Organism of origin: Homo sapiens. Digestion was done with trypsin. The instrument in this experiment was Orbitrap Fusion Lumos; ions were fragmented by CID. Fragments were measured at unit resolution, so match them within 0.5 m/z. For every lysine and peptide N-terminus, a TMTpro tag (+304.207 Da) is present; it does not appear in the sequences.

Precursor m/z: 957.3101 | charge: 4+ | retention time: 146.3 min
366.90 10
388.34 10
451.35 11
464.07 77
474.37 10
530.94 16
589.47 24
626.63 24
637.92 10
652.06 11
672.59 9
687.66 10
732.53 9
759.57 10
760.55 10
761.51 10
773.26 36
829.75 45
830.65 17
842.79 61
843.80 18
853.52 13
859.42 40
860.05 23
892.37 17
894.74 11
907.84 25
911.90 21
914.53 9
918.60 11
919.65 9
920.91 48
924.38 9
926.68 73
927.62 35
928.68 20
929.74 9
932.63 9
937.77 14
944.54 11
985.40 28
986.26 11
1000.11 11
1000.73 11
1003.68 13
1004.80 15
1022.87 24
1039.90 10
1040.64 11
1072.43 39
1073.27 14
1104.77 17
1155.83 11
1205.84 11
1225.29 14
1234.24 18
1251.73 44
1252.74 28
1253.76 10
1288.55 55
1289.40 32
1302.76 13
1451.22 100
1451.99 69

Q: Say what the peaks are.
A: 1451.22 is b23++; 464.07 is y6++; 926.68 is y6; 1288.55 is b20++; 920.91 is y12++; 829.75 is b14++ or y5; 1251.73 is y9; 1072.43 is b19++; 773.26 is b13++; 927.62 is y6 isotope; 1252.74 is y9 isotope; 589.47 is a3; 1022.87 is b18++; 626.63 is y9++; 892.37 is y11++; 937.77 is b16++; 1302.76 is b10; 451.35 is y1; 759.57 is b5; 1039.90 is y7; 366.90 is y4++; 732.53 is y4

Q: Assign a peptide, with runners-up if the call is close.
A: LQAAATLTEVANGIESLGVKPDLPPPPSK
Posterior probability: 99%

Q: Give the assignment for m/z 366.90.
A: m/z 366.90, ion y4++, the last 4 residues (PPSK), charge 2+.

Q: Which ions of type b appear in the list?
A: b5, b10, b13, b16, b18, b19, b20 and b23.